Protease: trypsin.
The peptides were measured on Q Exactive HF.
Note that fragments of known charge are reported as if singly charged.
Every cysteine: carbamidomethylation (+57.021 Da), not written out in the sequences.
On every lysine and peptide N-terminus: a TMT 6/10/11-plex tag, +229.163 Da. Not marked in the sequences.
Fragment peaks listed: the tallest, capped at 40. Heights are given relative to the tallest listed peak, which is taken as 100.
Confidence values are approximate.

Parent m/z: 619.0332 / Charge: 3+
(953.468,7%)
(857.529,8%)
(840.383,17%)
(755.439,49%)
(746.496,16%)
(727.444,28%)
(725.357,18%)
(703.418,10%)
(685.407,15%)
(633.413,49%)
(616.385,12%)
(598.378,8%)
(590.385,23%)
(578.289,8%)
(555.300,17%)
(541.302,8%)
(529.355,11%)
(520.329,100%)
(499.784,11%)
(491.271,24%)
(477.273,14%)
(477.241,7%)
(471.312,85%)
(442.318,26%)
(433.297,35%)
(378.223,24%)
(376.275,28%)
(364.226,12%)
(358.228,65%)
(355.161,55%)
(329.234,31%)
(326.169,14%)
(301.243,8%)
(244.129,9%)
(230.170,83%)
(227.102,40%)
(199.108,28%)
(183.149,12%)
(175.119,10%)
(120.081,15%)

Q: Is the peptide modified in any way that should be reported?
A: Modifications to report: none.

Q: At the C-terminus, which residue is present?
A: K, lysine.

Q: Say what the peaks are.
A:
  376.275 y(1) +K
  433.297 y(2) +G
  520.329 y(3) +S
  633.413 y(4) +I
  746.496 y(5) +L
  358.228 b(1) +Q
  471.312 b(2) +L
  755.439 b(4) +FH
  378.223 b(4)^2
  491.271 b(6)^2 +PE
  555.300 b(7)^2 +Q
  616.385 y(4)-NH3
  857.529 y(6)-NH3
  590.385 a(3)
  727.444 a(4)
  199.108 internal-PE-CO
  227.102 internal-PE
  355.161 internal-PEQ
  120.081 imm F
  230.170 whole tag

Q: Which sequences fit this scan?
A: QLFHPEQLISGK, 99%